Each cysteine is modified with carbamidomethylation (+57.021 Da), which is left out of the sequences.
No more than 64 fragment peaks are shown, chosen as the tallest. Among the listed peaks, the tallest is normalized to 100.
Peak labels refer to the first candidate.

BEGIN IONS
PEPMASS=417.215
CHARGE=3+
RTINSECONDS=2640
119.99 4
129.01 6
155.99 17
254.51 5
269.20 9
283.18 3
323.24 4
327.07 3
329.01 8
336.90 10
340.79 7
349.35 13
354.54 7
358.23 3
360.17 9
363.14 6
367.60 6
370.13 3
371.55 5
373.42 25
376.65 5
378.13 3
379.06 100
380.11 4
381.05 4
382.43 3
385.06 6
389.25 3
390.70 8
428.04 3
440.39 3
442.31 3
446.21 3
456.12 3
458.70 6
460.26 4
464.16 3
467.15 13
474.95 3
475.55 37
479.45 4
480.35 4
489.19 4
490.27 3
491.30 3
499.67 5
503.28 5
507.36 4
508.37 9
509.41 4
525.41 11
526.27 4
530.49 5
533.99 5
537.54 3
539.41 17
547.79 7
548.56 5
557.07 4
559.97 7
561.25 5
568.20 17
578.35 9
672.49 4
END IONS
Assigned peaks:
155.99 y1
269.20 y2
525.41 y4
672.49 y5
336.90 y5++
475.55 y7++
568.20 y9++
379.06 y9+++
578.35 b5
508.37 y4-NH3
509.41 y4-NH3 M+1
526.27 y4 M+1
Call: DGKYNFQKLH
ID confidence: high
Elemental formula: C57H84N16O16
Monoisotopic mass: 1248.6251 Da
Backbone bonds with an ion: 6 of 9
Protein: Ribonucleoside-diphosphate reductase large chain (cdc22, P36602)
Protein positions: 457-466
Protein's organism: Schizosaccharomyces pombe
Measured neutral mass: 1248.623 Da
Stretches of unproven order: G2-K3, Y4-N5, Q7-K8

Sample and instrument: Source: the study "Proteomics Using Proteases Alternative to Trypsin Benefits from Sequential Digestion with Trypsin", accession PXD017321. The sample was obtained from Schizosaccharomyces pombe OY26. Cells lysed in RIPA with protease inhibitors, short in-gel run on 4-12% Bis-Tris gel, reduction/alkylation, in-gel digestion (AspN or GluC, 16 h), C18 StageTip desalting; nanoLC C18 110 min gradient, Orbitrap Elite, top-20 CID in ion trap. Recorded for this sample: strain: oy26; material: whole cell lysate; extract: in-gel digest with AspN. Digestion of the proteins employed Asp-N. Instrument used: LTQ Orbitrap Elite. Fragmentation used: CID. Fragments were measured at unit resolution, so match them within 0.5 m/z.